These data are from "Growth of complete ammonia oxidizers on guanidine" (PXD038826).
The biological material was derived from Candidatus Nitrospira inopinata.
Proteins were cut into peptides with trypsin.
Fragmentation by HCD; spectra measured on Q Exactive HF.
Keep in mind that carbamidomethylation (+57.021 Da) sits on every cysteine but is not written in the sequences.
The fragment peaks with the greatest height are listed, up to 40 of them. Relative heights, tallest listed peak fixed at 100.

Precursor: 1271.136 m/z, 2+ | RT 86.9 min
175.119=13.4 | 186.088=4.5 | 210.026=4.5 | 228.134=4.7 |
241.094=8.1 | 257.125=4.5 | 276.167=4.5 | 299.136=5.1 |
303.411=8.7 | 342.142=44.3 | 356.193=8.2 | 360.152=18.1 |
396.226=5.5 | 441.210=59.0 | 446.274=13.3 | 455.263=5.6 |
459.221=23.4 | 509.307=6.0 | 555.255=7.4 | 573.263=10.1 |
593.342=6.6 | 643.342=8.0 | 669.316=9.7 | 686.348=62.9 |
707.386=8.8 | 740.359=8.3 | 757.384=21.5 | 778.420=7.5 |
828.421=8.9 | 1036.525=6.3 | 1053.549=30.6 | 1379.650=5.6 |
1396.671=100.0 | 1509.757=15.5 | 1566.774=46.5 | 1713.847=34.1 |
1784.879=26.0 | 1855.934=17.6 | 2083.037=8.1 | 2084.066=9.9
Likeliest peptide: [+43.0058]-SQTVNLAAFGLPMDQFANFGLTR
Match confidence: fairly confident, 90%
Chemical formula: C113H173N31O34S
Theoretical neutral mass: 2540.2482 Da
Cleavages seen: 16 of 22
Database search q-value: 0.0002
Organism: Candidatus Nitrospira
Measured neutral mass: 2540.257 Da
Order taken from the database: S1-T3, P12-D14, Q15-F16, G20-L21
Peak assignments:
y1 +R	175.119
y2 +T	276.167
y4 +GL	446.274
y5 +F	593.342
y6 +N	707.386
y7 +A	778.420
y9 +QF	1053.549
y12 +PMD	1396.671
y13 +L	1509.757
y14 +G	1566.774
y15 +F	1713.847
y16 +A	1784.879
y17 +A	1855.934
y19 +NL	2083.037
b3 +[+43.0058]-SQT	360.152
b4 +V	459.221
b5 +N	573.263
b6 +L	686.348
b7 +A	757.384
b8 +A	828.421
y9-NH3	1036.525
y12-NH3	1379.650
b2-H2O	241.094
b3-H2O	342.142
b4-H2O	441.210
b5-H2O	555.255
b6-NH3	669.316
b7-NH3	740.359
AN internal	186.088
NL internal	228.134